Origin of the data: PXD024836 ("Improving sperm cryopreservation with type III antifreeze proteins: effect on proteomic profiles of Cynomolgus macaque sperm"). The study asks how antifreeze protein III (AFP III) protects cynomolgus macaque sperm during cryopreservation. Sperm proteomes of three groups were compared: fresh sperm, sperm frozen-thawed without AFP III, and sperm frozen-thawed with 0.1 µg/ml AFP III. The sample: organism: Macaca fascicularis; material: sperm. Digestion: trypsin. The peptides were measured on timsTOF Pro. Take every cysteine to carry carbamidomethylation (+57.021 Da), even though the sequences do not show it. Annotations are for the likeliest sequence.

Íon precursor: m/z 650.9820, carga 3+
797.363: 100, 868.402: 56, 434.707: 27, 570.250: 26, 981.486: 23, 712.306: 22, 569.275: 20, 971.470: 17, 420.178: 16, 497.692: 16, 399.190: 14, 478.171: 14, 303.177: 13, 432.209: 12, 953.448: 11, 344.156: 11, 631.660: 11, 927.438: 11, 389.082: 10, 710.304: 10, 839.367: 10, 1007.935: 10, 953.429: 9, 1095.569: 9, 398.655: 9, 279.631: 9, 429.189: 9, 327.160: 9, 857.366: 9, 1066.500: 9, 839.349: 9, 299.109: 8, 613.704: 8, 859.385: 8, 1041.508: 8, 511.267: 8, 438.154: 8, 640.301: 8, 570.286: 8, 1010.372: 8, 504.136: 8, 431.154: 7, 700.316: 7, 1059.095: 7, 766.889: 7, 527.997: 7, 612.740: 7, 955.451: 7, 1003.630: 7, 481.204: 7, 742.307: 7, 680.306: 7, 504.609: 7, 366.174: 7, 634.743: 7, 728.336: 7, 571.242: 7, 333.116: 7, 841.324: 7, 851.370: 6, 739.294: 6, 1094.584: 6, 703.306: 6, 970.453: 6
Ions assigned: 303.177 is y2; 432.209 is y3; 569.275 is y4; 700.316 is y5; 797.363 is y6; 399.190 is y6++; 868.402 is y7; 434.707 is y7++; 981.486 is y8; 1094.584 is y9; 927.438 is y15++; 570.250 is b5; 857.366 is b7; 970.453 is b8; 851.370 is y7-NH3; 739.294 is b6-NH3; 839.367 is b7-H2O; 953.429 is b8-NH3; 1066.500 is b9-NH3; 344.156 is internal-TNQ
Matches:
  PETNQWTLIAPMHEQR, 0.99
PTMs: none; Calculated monoisotopic mass: 1949.9418 Da; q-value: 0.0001; Termini: one end was not made by the enzyme; Order not fixed by the main ion series: E2-Q5, W6-T7, Q15-R16